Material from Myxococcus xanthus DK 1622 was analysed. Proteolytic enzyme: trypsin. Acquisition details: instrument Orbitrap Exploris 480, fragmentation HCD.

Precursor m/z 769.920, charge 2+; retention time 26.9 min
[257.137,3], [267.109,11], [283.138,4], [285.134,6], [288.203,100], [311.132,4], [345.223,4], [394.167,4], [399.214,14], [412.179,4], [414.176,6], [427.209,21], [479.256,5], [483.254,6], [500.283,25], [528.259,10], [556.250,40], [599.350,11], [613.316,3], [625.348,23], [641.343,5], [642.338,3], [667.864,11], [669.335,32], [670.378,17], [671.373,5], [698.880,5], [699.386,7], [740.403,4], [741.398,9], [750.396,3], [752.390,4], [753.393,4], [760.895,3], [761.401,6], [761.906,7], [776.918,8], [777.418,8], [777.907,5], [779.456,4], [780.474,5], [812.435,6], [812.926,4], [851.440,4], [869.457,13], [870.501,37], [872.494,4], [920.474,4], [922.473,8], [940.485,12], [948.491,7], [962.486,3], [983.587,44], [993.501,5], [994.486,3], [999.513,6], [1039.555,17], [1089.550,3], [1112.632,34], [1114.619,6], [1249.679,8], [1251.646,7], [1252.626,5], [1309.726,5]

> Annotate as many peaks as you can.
[(288.20, "y2"), (500.28, "y4"), (599.35, "y5"), (870.50, "y8"), (983.59, "y9"), (1112.63, "y10"), (1249.68, "y11"), (625.35, "y11++"), (698.88, "y12++"), (427.21, "b4"), (556.25, "b5"), (669.34, "b6"), (869.46, "b8"), (940.49, "b9"), (1039.56, "b10"), (1251.65, "b12"), (483.25, "y4-NH3"), (750.40, "b7-H2O"), (851.44, "b8-H2O"), (922.47, "b9-H2O"), (399.21, "a4"), (528.26, "a5"), (641.34, "a6"), (761.40, "precursor-NH3++"), (257.14, "int. FH-CO"), (267.11, "int. HE"), (285.13, "int. FH"), (414.18, "int. FHE"), (699.39, "y12++ M+1"), (761.91, "precursor-NH3++ M+1")]

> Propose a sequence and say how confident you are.
* AAFHELVTAVPDIR: near certain

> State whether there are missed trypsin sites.
None present.